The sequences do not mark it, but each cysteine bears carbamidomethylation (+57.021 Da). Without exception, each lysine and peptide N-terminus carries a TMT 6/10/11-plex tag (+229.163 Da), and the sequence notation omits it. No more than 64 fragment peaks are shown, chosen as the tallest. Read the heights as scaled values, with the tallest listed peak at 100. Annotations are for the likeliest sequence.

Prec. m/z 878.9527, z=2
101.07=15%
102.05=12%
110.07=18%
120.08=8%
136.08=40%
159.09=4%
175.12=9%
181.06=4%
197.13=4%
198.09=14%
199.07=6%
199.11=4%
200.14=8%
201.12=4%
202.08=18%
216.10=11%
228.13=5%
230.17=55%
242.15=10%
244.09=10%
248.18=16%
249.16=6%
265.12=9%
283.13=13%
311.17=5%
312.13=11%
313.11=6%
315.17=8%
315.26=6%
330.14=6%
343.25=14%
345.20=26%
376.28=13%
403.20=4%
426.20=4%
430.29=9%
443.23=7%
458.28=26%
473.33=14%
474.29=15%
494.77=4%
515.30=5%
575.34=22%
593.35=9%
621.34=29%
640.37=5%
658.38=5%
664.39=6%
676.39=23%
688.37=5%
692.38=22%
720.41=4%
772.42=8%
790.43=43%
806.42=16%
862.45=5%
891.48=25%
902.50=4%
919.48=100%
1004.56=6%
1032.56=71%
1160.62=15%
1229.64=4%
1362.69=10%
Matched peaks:
| m/z | ion |
|---|---|
| 283.13 | y2 +YT |
| 343.25 | b1 +L |
| 474.29 | b2 +M |
| 575.34 | b3 +T |
| 676.39 | b4 +T |
| 790.43 | b5 +N |
| 919.48 | b6 +E |
| 1032.56 | b7 +I |
| 1160.62 | b8 +Q |
| 102.05 | y1-18 |
| 265.12 | y2-18 |
| 658.38 | b4-18 |
| 772.42 | b5-18 |
| 1229.64 | b9-18 |
| 315.26 | a1 |
| 891.48 | a6 |
| 1004.56 | a7 |
| 198.09 | internal TN-18 |
| 200.14 | internal NI-28 |
| 202.08 | internal SN |
| 216.10 | internal TN |
| 228.13 | internal NI |
| 242.15 | internal IQ |
| 244.09 | internal NE |
| 312.13 | internal QSN-18 |
| 315.17 | internal SNI |
| 330.14 | internal QSN |
| 443.23 | internal IQSN |
| 101.07 | imm(Q) |
| 136.08 | imm(Y) |
| 230.17 | whole tag |
Peptide candidates:
- LMTTNEIQSNIYT (99%)
Modified residues: only the fixed ones
Share of listed intensity explained: 66%
Bond coverage: 9 of 12
Protein's organism: Homo sapiens
Observed mass: 1755.891 Da
Residues the ladder does not order: S9-I11, Y12-T13

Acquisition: Origin (species): Homo sapiens. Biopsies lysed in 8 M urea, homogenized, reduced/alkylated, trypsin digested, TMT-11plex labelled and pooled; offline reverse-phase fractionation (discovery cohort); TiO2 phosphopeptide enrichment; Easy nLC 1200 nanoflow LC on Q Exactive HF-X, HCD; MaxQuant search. Recorded for this sample: material: esophageal biopsy; multiplexed: Barrett's esophagus, paired adjacent normal and non-Barrett's control biopsies. Enzyme used for proteolysis: trypsin. The instrument was Q Exactive HF-X. The software merged each recognised isotope cluster into one peak at charge 1.